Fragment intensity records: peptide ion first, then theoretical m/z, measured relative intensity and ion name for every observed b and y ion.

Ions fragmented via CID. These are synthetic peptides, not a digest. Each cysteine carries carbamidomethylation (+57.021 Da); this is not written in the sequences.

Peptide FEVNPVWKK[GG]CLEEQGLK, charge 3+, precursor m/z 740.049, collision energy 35
864.96/100 (y13^2+)
971.51/52 (y15^2+)
921.98/46 (y14^2+)
277.12/23 (b2)
673.86/16 (y10^2+)
816.45/16 (y7)
703.36/15 (y6)
766.90/14 (y11^2+)
701.85/13 (b10^2+)
1036.52/10 (b16^2+)
976.48/9 (y8)
490.23/8 (b4)
609.81/8 (y9^2+)
686.35/8 (b6)
376.19/7 (b3)
574.32/7 (y5)
621.84/6 (b9^2+)
758.39/6 (b11^2+)
1036.04/6 (y16^2+)
445.28/5 (y4)
872.43/5 (b7)
887.44/4 (b13^2+)
979.98/4 (b15^2+)
1000.53/4 (b8)
1218.61/4 (y9)
488.74/3 (y8^2+)
822.91/3 (b12^2+)
951.46/3 (b14^2+)
317.22/2 (y3)
500.77/2 (b8^2+)
587.28/2 (b5)
260.20/1 (y2)
408.73/1 (y7^2+)

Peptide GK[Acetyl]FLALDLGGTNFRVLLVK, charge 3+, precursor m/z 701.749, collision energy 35
938.56/100 (y17^2+)
865.02/41 (y16^2+)
808.48/28 (y15^2+)
772.96/19 (y14^2+)
716.42/10 (y13^2+)
375.20/9 (b3)
228.13/5 (b2)
559.32/5 (b5)
602.36/5 (y11^2+)
658.91/5 (y12^2+)
672.41/4 (b6)
488.29/3 (b4)
573.85/3 (y10^2+)
900.52/2 (b8)
957.54/1 (b9)

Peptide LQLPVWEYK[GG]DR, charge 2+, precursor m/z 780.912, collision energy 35
1206.59/100 (y8)
660.34/53 (y9^2+)
603.80/29 (y8^2+)
355.23/27 (b3)
242.15/20 (b2)
737.43/20 (b6)
1319.67/19 (y9)
695.35/18 (y4)
1010.47/16 (y6)
724.37/14 (y10^2+)
824.39/12 (y5)
532.28/8 (y3)
551.36/6 (b5)
555.27/5 (y7^2+)
693.86/5 (b10^2+)
1029.54/5 (b8)
1109.54/5 (y7)
866.48/4 (b7)
290.15/3 (y2)
452.29/3 (b4)
505.74/3 (y6^2+)
636.34/2 (b9^2+)
1271.68/2 (b9)
1386.71/2 (b10)
412.70/1 (y5^2+)

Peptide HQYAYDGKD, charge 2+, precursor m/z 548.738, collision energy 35
778.32/100 (b6)
831.35/72 (y7)
319.16/54 (y3)
500.23/50 (b4)
835.34/48 (b7)
266.12/40 (b2)
663.29/38 (b5)
959.41/25 (y8)
482.22/18 (b8^2+)
429.19/14 (b3)
434.19/13 (y4)
668.29/13 (y6)
597.25/10 (y5)
480.21/5 (y8^2+)
262.14/4 (y2)
418.17/4 (b7^2+)
416.18/3 (y7^2+)
963.43/2 (b8)

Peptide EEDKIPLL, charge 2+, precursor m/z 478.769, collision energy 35
342.24/100 (y3)
455.32/34 (y4)
414.25/28 (y7^2+)
413.22/15 (b7^2+)
698.44/10 (y6)
825.44/10 (b7)
615.30/9 (b5)
245.19/5 (y2)
259.09/3 (b2)
583.42/3 (y5)
712.35/3 (b6)
349.73/2 (y6^2+)
374.12/2 (b3)
502.21/2 (b4)
827.49/2 (y7)
308.15/1 (b5^2+)
356.68/1 (b6^2+)

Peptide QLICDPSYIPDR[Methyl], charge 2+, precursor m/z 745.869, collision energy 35
401.21/100 (y3)
861.45/92 (y7)
727.34/84 (b6)
1136.50/45 (y9)
514.30/41 (y4)
1090.52/41 (b9)
976.47/32 (y8)
630.29/23 (b5)
977.44/21 (b8)
1249.59/21 (y10)
568.76/20 (y9^2+)
625.30/19 (y10^2+)
681.84/19 (y11^2+)
355.23/18 (b3)
677.36/13 (y5)
515.26/12 (b4)
304.16/8 (y2)
242.15/7 (b2)
431.23/6 (y7^2+)
1302.60/6 (b11)
764.39/5 (y6)
382.70/4 (y6^2+)
488.74/2 (y8^2+)
814.38/2 (b7)
1187.58/1 (b10)

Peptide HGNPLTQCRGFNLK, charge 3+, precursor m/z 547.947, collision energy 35
752.89/100 (y13^2+)
667.36/85 (y11^2+)
724.38/57 (y12^2+)
691.82/55 (b12^2+)
748.37/48 (b7)
734.43/20 (y6)
195.09/14 (b2)
309.13/11 (b3)
562.29/7 (y9^2+)
519.27/6 (b5)
521.31/6 (y4)
310.66/5 (b6^2+)
532.76/5 (b9^2+)
260.20/4 (y2)
406.18/4 (b4)
620.32/4 (b6)
634.80/4 (b11^2+)
261.16/3 (y4^2+)
374.24/3 (y3)
447.73/3 (y7^2+)
454.71/3 (b8^2+)
578.33/3 (y5)
618.83/3 (y10^2+)
894.46/3 (y7)
511.76/2 (y8^2+)
561.27/2 (b10^2+)
1123.57/2 (y9)
187.62/1 (y3^2+)
203.60/1 (b4^2+)
367.72/1 (y6^2+)
1022.52/1 (y8)

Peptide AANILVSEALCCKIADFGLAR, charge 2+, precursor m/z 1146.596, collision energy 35
563.33/100 (y5)
1710.83/66 (y15)
1729.86/66 (b16)
1310.63/63 (y11)
1494.76/52 (y13)
749.39/39 (y7)
1423.72/39 (y12)
862.48/35 (y8)
1543.80/29 (b14)
1809.90/26 (y16)
990.57/19 (y9)
1623.80/19 (y14)
678.36/18 (y6)
961.99/17 (y17^2+)
905.45/16 (y16^2+)
869.47/13 (b9)
982.56/11 (b10)
1614.83/10 (b15)
855.92/9 (y15^2+)
1075.56/9 (y19^2+)
1922.98/9 (y17)
798.44/8 (b8)
1018.54/8 (y18^2+)
582.36/7 (b6)
1111.08/7 (y20^2+)
416.26/6 (y4)
483.29/6 (b5)
370.21/5 (b4)
747.88/5 (y13^2+)
1430.71/5 (b13)
1876.93/4 (b17)
967.48/3 (b18^2+)
1059.54/3 (b20^2+)
1302.62/3 (b12)
575.81/2 (y10^2+)
669.39/2 (b7)
712.36/2 (y12^2+)
772.40/2 (b14^2+)
807.92/2 (b15^2+)
812.40/2 (y14^2+)
865.43/2 (b16^2+)
938.97/2 (b17^2+)
1150.60/2 (y10)
655.82/1 (y11^2+)
1024.02/1 (b19^2+)
1933.95/1 (b18)

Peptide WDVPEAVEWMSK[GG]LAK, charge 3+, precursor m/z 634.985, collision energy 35
751.89/100 (y12^2+)
801.42/53 (y13^2+)
302.11/18 (b2)
858.93/18 (y14^2+)
660.40/17 (y5)
489.27/12 (y7^2+)
573.37/11 (y4)
791.44/11 (y6)
401.18/10 (b3)
603.32/9 (y9^2+)
627.28/7 (b5)
878.92/7 (b14^2+)
553.79/6 (y8^2+)
797.38/6 (b7)
977.52/6 (y7)
331.23/5 (y3)
218.15/4 (y2)
698.31/4 (b6)
926.43/4 (b8)
396.23/3 (y6^2+)
703.36/3 (y11^2+)
843.40/3 (b13^2+)
1106.57/3 (y8)
786.86/2 (b12^2+)
1112.50/2 (b9)

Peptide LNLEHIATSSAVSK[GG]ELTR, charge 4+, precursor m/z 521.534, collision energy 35
619.33/100 (y16^3+)
657.35/53 (y17^3+)
646.84/16 (y11^2+)
581.64/15 (y15^3+)
424.24/12 (y6^2+)
509.29/12 (y8^2+)
682.36/11 (y12^2+)
492.94/10 (y13^3+)
228.13/9 (b2)
473.77/8 (y7^2+)
538.63/8 (y14^3+)
389.25/6 (y3)
847.46/6 (y6)
276.17/5 (y2)
596.32/5 (y10^2+)
607.32/5 (b5)
552.80/4 (y9^2+)
380.72/3 (y5^2+)
569.30/3 (b11^2+)
662.35/3 (b13^2+)
738.90/3 (y13^2+)
175.12/2 (y1)
341.22/2 (b3)
368.87/2 (y9^3+)
396.22/2 (b7^2+)
431.57/2 (y11^3+)
446.75/2 (b8^2+)
490.26/2 (b9^2+)
760.43/2 (y5)
791.44/2 (b7)
807.43/2 (y14^2+)
360.71/1 (b6^2+)
455.24/1 (y12^3+)
470.26/1 (b4)
533.78/1 (b10^2+)
603.32/1 (b16^3+)
637.01/1 (b17^3+)

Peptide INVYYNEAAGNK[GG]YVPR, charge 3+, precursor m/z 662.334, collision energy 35
829.90/100 (y13^2+)
879.43/95 (y14^2+)
748.37/60 (y12^2+)
272.17/25 (y2)
936.46/25 (y15^2+)
228.13/24 (b2)
653.33/24 (b5)
445.75/17 (y6^2+)
327.20/16 (b3)
534.30/14 (y4)
474.26/12 (y7^2+)
371.24/7 (y3)
509.78/7 (y8^2+)
609.81/7 (y10^2+)
490.27/6 (b4)
947.51/6 (y7)
1018.54/6 (y8)
545.29/5 (y9^2+)
388.72/4 (y5^2+)
726.35/4 (b12^2+)
857.42/4 (b14^2+)
776.44/3 (y5)
896.41/3 (b7)
767.37/2 (b6)
807.88/2 (b13^2+)
890.48/2 (y6)
905.94/2 (b15^2+)
967.45/2 (b8)
1038.49/2 (b9)
1089.58/2 (y9)
666.84/1 (y11^2+)
1095.51/1 (b10)